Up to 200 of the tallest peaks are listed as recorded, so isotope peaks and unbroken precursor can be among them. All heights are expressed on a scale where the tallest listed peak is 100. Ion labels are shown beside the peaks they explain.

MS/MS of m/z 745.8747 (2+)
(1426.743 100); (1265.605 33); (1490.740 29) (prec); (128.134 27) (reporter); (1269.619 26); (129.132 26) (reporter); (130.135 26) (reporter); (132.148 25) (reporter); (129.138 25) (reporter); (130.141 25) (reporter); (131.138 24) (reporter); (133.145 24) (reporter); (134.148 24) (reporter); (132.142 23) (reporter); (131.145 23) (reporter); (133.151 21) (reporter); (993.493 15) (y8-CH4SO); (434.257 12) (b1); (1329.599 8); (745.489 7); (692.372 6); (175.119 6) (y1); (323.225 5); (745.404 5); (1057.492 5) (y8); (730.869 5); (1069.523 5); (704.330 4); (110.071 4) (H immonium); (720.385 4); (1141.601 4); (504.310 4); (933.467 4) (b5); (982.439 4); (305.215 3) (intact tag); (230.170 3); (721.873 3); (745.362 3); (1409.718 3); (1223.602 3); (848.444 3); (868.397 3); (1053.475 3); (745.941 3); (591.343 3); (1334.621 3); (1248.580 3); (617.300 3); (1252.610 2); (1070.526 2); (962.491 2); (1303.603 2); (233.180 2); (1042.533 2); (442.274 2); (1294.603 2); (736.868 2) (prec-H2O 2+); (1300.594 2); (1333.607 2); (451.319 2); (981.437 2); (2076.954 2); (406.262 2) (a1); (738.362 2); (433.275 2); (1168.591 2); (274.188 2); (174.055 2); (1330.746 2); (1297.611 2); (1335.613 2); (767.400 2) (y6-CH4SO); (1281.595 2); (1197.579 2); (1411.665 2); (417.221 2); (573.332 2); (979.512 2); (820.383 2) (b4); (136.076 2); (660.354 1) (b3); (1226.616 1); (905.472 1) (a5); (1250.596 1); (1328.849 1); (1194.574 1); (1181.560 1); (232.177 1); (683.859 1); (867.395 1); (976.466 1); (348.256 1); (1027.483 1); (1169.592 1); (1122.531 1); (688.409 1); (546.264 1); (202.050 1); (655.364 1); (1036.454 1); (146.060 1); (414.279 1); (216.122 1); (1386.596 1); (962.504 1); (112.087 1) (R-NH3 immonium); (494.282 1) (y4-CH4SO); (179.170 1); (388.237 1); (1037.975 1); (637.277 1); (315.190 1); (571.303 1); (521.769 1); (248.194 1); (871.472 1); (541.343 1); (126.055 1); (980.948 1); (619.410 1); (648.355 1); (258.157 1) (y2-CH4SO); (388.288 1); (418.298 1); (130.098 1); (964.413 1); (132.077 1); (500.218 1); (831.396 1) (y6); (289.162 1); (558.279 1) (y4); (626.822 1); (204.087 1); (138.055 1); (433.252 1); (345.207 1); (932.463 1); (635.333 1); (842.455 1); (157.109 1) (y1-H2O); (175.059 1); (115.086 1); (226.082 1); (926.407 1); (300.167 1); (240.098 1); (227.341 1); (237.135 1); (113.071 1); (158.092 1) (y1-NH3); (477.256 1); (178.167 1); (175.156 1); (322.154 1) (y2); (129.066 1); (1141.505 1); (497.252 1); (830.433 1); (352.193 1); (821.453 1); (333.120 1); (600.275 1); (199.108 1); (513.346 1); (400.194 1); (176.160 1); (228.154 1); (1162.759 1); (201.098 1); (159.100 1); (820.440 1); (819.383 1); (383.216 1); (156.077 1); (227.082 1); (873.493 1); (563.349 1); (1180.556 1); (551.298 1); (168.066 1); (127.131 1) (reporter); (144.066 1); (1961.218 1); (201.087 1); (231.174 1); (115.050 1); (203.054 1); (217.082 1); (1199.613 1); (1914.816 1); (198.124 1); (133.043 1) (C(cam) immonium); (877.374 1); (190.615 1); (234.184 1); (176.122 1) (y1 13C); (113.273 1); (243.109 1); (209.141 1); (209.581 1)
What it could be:
#1 [+304.2071]-EPEC[+57.0215]IHVM[+15.9949]R: fairly high, 90%
Modifications: a TMTpro tag on the N-terminus, carbamidomethylation on C4 and oxidation on M8
Formula: C56[13C]7H104N16[15N]2O19S2
Monoisotopic mass: 1489.7342 Da
Backbone bonds with an ion: 6 of 8
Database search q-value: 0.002
Neutral mass: 1489.735 Da

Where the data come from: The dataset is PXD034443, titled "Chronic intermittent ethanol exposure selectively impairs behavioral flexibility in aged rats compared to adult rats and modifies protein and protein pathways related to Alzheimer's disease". The sample originates from Rattus norvegicus. Peptides were produced with trypsin as the protease. Instrument used: Q Exactive HF.